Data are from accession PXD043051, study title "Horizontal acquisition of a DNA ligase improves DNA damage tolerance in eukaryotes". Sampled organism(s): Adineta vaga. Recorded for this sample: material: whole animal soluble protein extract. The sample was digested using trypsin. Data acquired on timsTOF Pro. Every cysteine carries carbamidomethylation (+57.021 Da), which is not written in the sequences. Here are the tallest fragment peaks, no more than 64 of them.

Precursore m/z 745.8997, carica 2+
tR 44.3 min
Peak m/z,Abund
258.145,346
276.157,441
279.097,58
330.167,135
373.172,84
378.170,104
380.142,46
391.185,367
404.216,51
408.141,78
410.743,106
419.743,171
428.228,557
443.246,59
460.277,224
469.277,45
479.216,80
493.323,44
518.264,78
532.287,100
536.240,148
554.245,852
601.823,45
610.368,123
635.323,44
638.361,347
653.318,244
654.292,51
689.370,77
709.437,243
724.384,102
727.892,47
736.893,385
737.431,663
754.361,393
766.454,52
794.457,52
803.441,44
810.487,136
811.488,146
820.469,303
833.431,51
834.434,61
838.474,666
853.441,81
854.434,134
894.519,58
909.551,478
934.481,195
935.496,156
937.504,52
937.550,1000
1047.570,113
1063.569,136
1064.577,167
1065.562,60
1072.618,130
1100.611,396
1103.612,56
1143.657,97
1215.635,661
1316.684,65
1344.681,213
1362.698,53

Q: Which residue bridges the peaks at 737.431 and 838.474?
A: That is a gap of 101.043, so it matches threonine (T) (residue mass 101.048).

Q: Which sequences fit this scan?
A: (ac)-AASRPLVTVYDEK (0.99)

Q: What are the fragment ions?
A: 276.16 y_2, 391.19 y_3, 554.25 y_4, 653.32 y_5, 754.36 y_6, 853.44 y_7, 1063.57 y_9, 532.29 y_9^2, 689.37 y_12^2, 428.23 b_4, 638.36 b_6, 737.43 b_7, 838.47 b_8, 419.74 b_8^2, 937.55 b_9, 469.28 b_9^2, 1100.61 b_10, 1215.64 b_11, 1344.68 b_12, 258.15 y_2-18, 373.17 y_3-18, 536.24 y_4-18, 601.82 y_10-17^2, 820.47 b_8-18, 410.74 b_8-18^2, 460.28 b_9-18^2, 610.37 a_6, 709.44 a_7, 810.49 a_8, 909.55 a_9, 1072.62 a_10, 1316.68 a_12, 736.89 prec-18^2, 279.10 int. YD, 408.14 int. YDE, 479.22 int. TVYD, 1064.58 y_9 M+1